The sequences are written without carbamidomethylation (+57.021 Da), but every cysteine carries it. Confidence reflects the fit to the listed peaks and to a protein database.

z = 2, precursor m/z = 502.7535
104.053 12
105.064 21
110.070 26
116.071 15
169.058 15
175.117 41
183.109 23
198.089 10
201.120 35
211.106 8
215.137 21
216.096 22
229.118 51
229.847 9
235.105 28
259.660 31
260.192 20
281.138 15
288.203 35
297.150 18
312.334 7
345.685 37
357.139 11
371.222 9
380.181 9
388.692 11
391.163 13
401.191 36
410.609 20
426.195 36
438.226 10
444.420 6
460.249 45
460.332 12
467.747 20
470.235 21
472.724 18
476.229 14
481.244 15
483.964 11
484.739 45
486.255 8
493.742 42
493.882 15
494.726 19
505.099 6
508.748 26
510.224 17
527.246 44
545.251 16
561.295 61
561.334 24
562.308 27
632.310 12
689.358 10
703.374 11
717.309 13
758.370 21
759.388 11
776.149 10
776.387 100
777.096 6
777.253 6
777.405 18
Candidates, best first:
* EVSQTGDLR (confidence 0.99)
Modifications: none | Molecular formula: C40H69N13O17 | Error: -1.0 ppm | Explained intensity: 44% | Bond coverage: 7 of 8 | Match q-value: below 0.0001 | Measured neutral mass: 1003.492 Da
What each peak is:
* 175.117 = y1
* 201.120 = a2
* 211.106 = b2-H2O
* 216.096 = internal SQ
* 229.118 = b2
* 288.203 = y2
* 380.181 = y7-NH3++
* 388.692 = y7++
* 426.195 = b4-H2O
* 438.226 = y8++
* 460.249 = y4
* 493.742 = precursor-H2O++
* 527.246 = b5-H2O
* 545.251 = b5
* 561.295 = y5
* 689.358 = y6
* 717.309 = b7
* 758.370 = y7-H2O
* 776.387 = y7

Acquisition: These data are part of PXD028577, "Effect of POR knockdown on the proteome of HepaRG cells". Origin (species): Homo sapiens. Sample details: strain: HepaRG; material: differentiated HepaRG cells. Digestion was done with trypsin. The instrument in this experiment was 6550 iFunnel Q-TOF LC/MS.